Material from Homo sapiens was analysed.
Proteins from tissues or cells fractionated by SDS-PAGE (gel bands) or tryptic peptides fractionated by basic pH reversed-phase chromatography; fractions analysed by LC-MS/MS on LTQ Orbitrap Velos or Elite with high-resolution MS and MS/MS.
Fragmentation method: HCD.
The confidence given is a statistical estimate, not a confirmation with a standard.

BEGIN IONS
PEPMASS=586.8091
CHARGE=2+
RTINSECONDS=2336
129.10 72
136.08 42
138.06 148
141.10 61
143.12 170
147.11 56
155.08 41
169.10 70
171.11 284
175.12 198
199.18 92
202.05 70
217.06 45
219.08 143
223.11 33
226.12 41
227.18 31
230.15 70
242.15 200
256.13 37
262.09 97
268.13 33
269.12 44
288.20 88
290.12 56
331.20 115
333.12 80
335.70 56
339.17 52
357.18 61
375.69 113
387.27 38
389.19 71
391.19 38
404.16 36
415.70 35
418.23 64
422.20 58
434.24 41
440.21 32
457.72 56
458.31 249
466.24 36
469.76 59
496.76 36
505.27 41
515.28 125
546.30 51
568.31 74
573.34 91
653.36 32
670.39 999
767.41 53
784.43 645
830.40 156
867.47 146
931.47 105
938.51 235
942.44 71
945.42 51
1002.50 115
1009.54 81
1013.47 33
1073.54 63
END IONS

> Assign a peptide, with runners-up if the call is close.
VAAM[+15.9949]NPDAVLR, 0.99

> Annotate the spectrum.
143.12: a2 | 171.11: b2 | 175.12: y1 | 219.08: int(AM[+15.9949]) | 242.15: b3 | 262.09: int(M[+15.9949]N) | 288.20: y2 | 290.12: int(AAM[+15.9949]) | 333.12: int(AM[+15.9949]N) | 335.70: y6²⁺ | 387.27: y3 | 389.19: b4 | 404.16: int(AAM[+15.9949]N) | 434.24: y8-CH4SO²⁺ | 457.72: y8-NH3²⁺ | 458.31: y4 | 466.24: y8²⁺ | 573.34: y5 | 653.36: y6-NH3 | 670.39: y6 | 767.41: y7-NH3 | 784.43: y7 | 867.47: y8-CH4SO | 931.47: y8 | 938.51: y9-CH4SO | 1002.50: y9 | 1009.54: y10-CH4SO | 1073.54: y10